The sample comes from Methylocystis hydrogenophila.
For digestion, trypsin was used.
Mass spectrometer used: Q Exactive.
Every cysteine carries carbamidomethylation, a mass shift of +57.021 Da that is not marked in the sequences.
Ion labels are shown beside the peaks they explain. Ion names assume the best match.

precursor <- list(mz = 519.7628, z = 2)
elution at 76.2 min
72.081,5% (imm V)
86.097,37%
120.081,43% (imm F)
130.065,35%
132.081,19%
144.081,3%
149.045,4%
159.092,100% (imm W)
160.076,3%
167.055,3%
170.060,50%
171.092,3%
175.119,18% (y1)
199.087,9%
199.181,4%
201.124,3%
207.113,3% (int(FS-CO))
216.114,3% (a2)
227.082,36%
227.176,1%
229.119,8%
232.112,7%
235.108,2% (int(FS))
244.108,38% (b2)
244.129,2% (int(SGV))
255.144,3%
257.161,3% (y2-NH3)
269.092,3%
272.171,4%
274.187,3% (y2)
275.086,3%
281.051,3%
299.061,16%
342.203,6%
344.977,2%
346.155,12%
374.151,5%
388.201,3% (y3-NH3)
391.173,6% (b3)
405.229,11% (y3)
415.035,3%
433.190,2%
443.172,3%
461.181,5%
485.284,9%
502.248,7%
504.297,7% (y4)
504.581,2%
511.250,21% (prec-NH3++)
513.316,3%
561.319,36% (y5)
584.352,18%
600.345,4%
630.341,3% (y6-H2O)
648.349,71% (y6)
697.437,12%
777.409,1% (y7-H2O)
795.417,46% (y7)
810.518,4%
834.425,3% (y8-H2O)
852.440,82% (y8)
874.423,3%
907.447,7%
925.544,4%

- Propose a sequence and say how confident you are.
  WGFSGVMVR (99%)